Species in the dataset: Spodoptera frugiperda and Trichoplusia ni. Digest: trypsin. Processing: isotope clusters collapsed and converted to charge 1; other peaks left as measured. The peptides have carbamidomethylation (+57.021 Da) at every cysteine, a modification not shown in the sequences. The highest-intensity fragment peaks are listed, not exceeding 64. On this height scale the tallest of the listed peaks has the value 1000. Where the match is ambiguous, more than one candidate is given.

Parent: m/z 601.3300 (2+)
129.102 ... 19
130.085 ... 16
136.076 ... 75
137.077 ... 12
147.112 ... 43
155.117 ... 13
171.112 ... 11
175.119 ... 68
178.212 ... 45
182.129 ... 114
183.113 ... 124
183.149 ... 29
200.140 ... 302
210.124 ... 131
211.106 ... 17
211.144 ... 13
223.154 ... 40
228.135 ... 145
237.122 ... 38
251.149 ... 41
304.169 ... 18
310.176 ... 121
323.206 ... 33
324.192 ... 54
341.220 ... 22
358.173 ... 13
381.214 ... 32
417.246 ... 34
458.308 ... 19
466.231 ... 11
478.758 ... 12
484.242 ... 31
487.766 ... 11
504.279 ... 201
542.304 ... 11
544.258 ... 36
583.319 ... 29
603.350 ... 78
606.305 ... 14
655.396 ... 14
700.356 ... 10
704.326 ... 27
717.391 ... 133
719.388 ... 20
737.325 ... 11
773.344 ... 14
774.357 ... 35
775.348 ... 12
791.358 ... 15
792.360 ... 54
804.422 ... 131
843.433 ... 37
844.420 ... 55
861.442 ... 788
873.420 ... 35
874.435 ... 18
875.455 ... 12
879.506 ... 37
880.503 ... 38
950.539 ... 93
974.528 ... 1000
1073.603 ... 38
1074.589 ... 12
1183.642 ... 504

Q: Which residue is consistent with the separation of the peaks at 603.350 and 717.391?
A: Observed difference: 114.041. Matching residue: asparagine (N). Residue mass: 114.043.

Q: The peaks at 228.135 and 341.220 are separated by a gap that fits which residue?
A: The match is leucine or isoleucine (L/I): gap 113.085, residue mass 113.084.

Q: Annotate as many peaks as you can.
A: y1 175.119; y3 417.246; y4 504.279; y5 603.350; y6 717.391; y7 804.422; y8 861.442; y9 974.528; y9++ 487.766; y10 1073.603; b2 228.135; b3 341.220; y6-NH3 700.356; y8-H2O 843.433; y8-NH3 844.420; y9-H2O++ 478.758; b2-H2O 210.124; b2-NH3 211.106; b3-H2O 323.206; b3-NH3 324.192; b4-NH3 381.214; a2 200.140; internal-LG 171.112; internal-GSNV 358.173

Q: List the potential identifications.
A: QVLGSNVSIER (confidence 99%)

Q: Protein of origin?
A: LOW QUALITY PROTEIN: gastrula zinc finger protein XlCGF26.1-like (LOC113504723, A0A7E5WQL4, Trichoplusia ni), residues 428 to 438 (not unique: other genes encoding it, 1).

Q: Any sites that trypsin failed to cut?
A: None present.

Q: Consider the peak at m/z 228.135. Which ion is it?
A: The peak at m/z 228.135 belongs to b2, i.e. the first 2 residues (QV), charge 1+.

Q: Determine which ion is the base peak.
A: The m/z 974.528 peak is y9, meaning the last 9 residues (LGSNVSIER), charge 1+.